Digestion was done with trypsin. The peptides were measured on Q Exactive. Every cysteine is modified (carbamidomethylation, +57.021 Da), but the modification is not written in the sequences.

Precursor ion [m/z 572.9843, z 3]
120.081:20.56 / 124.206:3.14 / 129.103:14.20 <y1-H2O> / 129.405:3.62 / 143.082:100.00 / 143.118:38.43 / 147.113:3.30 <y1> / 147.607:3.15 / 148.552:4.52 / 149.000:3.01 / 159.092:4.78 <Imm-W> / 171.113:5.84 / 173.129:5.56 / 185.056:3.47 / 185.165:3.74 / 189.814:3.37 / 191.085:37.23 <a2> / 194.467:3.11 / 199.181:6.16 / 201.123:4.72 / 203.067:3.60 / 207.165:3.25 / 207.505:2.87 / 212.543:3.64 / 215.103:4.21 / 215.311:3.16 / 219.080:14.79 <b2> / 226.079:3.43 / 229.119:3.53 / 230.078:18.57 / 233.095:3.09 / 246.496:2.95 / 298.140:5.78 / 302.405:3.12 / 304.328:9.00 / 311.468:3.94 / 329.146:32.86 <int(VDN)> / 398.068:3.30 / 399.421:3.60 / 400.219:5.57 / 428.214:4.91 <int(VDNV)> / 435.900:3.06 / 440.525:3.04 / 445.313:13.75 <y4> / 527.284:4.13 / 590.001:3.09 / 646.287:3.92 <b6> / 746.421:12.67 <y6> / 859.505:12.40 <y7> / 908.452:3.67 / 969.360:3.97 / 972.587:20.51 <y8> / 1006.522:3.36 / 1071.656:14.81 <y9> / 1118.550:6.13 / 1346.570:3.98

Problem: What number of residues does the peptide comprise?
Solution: 15 residues in total.

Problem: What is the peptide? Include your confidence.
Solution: SMVDNVVIIWDGLKK (very strong)

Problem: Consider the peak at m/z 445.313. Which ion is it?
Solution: m/z 445.313 corresponds to y4, i.e. the last 4 residues (GLKK), charge 1+.

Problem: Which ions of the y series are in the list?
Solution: y1, y4, y6, y7, y8 and y9.

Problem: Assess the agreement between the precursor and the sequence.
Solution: Error in ppm: +1.8 (calculated m/z 572.9833).